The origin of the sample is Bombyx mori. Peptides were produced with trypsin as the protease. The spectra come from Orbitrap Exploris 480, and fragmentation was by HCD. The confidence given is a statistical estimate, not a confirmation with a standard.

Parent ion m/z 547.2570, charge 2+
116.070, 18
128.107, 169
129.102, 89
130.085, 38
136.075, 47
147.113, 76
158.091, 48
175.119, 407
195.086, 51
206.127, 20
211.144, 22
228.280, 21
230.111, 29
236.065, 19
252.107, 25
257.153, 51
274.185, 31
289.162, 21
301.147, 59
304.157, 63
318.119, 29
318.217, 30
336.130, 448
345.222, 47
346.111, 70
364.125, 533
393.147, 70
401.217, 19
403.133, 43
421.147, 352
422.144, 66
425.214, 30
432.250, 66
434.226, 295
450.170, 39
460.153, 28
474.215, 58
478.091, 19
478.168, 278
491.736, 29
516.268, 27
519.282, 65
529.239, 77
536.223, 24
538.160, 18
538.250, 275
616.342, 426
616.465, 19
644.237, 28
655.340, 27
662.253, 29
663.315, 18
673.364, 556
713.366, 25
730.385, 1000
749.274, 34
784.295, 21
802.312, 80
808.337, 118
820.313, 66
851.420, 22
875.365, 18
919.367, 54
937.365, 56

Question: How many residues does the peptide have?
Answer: It has 11 residues.

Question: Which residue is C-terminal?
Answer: Arginine, written R.

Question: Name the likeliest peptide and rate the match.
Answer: [-17.0265]-QDHGGPSSAVR (firm)

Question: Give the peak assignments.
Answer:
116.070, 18 [none]
128.107, 169 [none]
129.102, 89 [none]
130.085, 38 [none]
136.075, 47 [none]
147.113, 76 [none]
158.091, 48 [y_1-NH3+]
175.119, 407 [y_1+]
195.086, 51 [int HG]
206.127, 20 [none]
211.144, 22 [none]
228.280, 21 [none]
230.111, 29 [none]
236.065, 19 [none]
252.107, 25 [int HGG]
257.153, 51 [none]
274.185, 31 [y_2+]
289.162, 21 [none]
301.147, 59 [none]
304.157, 63 [none]
318.119, 29 [none]
318.217, 30 [none]
336.130, 448 [a_3+]
345.222, 47 [y_3+]
346.111, 70 [b_3-H2O+]
364.125, 533 [b_3+]
393.147, 70 [none]
401.217, 19 [none]
403.133, 43 [b_4-H2O+]
421.147, 352 [b_4+]
422.144, 66 [none]
425.214, 30 [y_9-H2O++]
432.250, 66 [y_4+]
434.226, 295 [y_9++]
450.170, 39 [a_5+]
460.153, 28 [b_5-H2O+]
474.215, 58 [none]
478.091, 19 [none]
478.168, 278 [b_5+]
491.736, 29 [y_10++]
516.268, 27 [none]
519.282, 65 [y_5+]
529.239, 77 [none]
536.223, 24 [none]
538.160, 18 [none]
538.250, 275 [p-H2O++]
616.342, 426 [y_6+]
616.465, 19 [none]
644.237, 28 [b_7-H2O+]
655.340, 27 [none]
662.253, 29 [b_7+]
663.315, 18 [none]
673.364, 556 [y_7+]
713.366, 25 [y_8-NH3+]
730.385, 1000 [y_8+]
749.274, 34 [none]
784.295, 21 [none]
802.312, 80 [b_9-H2O+]
808.337, 118 [none]
820.313, 66 [b_9+]
851.420, 22 [none]
875.365, 18 [none]
919.367, 54 [none]
937.365, 56 [none]

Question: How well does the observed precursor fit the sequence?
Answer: Theoretical m/z = 547.2547, thus error = +4.2 ppm.